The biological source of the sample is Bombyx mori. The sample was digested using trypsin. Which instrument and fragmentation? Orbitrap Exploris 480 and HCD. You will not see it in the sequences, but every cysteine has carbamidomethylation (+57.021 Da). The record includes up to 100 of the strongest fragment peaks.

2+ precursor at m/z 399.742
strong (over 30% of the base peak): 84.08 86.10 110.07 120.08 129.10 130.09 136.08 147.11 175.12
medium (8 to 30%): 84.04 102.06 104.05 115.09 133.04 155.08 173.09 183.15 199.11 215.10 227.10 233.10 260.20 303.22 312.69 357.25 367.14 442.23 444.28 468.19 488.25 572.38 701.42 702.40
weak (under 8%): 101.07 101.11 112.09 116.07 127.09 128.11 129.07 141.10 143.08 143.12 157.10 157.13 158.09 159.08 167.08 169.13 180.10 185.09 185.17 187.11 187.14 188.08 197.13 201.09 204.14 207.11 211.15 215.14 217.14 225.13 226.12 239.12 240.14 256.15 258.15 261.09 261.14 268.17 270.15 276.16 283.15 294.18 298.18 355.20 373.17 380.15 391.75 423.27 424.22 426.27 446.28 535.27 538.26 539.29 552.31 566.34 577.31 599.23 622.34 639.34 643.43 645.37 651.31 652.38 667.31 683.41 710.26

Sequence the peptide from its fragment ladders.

Neutral mass 797.469 Da (precursor m/z 399.742, 2+).

With water plus a proton (19.018) as the starting point, the y ladder from the C-terminus reads:
y1 147.11: +128.09 = K
y2 260.20: +113.09 = L/I
y3 357.25: +97.05 = P
y4 444.28: +87.03 = S
y5 572.38: +128.10 = K
y6 701.42: +129.04 = E
From the last y ion to the intact peptide (MH+): 97.06 = P

b series from the N-terminal end, starting value H+ (1.007):
b2 227.10: +226.09 = a gap (could be E + P, in either order)
b3 355.20: +128.10 = K
b4 442.23: +87.03 = S
b5 539.29: +97.06 = P
b6 652.38: +113.09 = L/I
Remainder from the last b ion to MH+ minus water: 128.09 = K

The match is PEKSPIK (calculated mass 797.465 Da). The masses do not tell L from I, so that choice is not read from the ladders.

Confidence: 0.95
Marked peaks: 147.11 (y1) | 260.20 (y2) | 357.25 (y3) | 444.28 (y4) | 572.38 (y5) | 701.42 (y6) | 227.10 (b2) | 355.20 (b3) | 442.23 (b4) | 539.29 (b5) | 270.15 (b5 2+) | 652.38 (b6) | 129.10 (y1-H2O) | 130.09 (y1-NH3) | 426.27 (y4-H2O) | 683.41 (y6-H2O) | 424.22 (b4-H2O) | 261.14 (b5-H2O 2+) | 199.11 (a2) | 298.18 (internal SPI) | 84.04 (imm E-H2O) | 84.08 (imm K-NH3) | 86.10 (imm L/I) | 101.11 (imm K) | 102.06 (imm E)